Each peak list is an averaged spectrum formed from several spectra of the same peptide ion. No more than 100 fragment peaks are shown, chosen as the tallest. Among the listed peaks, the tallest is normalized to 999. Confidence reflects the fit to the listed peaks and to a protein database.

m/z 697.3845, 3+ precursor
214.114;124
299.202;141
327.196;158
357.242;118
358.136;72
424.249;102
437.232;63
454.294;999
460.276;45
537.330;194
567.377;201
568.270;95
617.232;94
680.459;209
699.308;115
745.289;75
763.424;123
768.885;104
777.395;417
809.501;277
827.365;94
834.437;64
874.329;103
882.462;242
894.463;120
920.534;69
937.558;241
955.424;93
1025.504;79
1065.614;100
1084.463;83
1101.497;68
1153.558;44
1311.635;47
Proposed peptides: {"AAALPLPEMMQQEIIPPLK": 0.99}
Bonds covered: 13 of 18; Stretches of unproven order: P7-E8, P17-K19
Annotated peaks: 214.114 = b3, 299.202 = a4, 327.196 = b4, 357.242 = y3, 358.136 = internal-PEM, 424.249 = b5, 437.232 = internal-PLPE, 454.294 = y4, 460.276 = y8-H2O^2+, 537.330 = b6, 567.377 = y5, 568.270 = internal-PLPEM, 617.232 = internal-PEMMQ, 680.459 = y6, 699.308 = internal-PLPEMM, 745.289 = internal-PEMMQQ, 763.424 = b8, 768.885 = y13-NH3^2+, 777.395 = y13^2+, 809.501 = y7, 882.462 = y15^2+, 894.463 = b9, 920.534 = y8-NH3, 937.558 = y8, 1025.504 = b10, 1065.614 = y9, 1153.558 = b11

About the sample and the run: organism=Zea mays. Fragmented using CID.